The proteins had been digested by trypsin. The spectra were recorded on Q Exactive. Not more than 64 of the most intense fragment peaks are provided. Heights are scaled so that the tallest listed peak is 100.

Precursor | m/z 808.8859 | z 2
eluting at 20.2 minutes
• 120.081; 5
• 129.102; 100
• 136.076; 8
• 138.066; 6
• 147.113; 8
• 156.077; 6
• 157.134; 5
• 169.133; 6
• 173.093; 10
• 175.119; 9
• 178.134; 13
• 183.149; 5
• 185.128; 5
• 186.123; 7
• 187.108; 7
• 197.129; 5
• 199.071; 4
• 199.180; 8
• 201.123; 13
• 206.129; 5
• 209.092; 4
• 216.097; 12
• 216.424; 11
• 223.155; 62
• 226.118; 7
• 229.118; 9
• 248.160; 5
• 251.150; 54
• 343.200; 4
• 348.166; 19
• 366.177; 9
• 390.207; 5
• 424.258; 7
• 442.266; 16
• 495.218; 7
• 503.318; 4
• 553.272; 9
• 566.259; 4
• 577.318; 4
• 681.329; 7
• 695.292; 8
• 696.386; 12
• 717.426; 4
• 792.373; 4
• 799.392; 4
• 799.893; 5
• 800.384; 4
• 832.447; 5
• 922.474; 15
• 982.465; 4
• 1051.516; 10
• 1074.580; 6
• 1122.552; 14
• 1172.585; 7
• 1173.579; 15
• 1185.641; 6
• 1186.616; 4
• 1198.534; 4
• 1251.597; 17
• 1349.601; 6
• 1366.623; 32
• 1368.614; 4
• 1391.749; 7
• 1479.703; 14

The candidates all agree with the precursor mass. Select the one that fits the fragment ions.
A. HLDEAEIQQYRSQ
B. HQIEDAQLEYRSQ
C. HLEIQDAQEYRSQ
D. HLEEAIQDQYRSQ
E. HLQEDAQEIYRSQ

Candidate A: HLDEAEIQQYRSQ. The counts of b and y ions that match are 14 for A, 3 for B, 5 for C, 6 for D and 5 for E.

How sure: near certain
Assignments: 136.08 = Imm-Y | 201.12 = internal LD-CO | 216.10 = y2-H2O | 223.16 = a2 | 229.12 = internal LD | 251.15 = b2 | 348.17 = b3-H2O | 366.18 = b3 | 390.21 = y3 | 495.22 = b4 | 553.27 = y4 | 566.26 = b5 | 681.33 = y5 | 695.29 = b6 | 922.47 = y7 | 1051.52 = y8 | 1122.55 = y9 | 1251.60 = y10 | 1349.60 = y11-NH3 | 1366.62 = y11 | 1479.70 = y12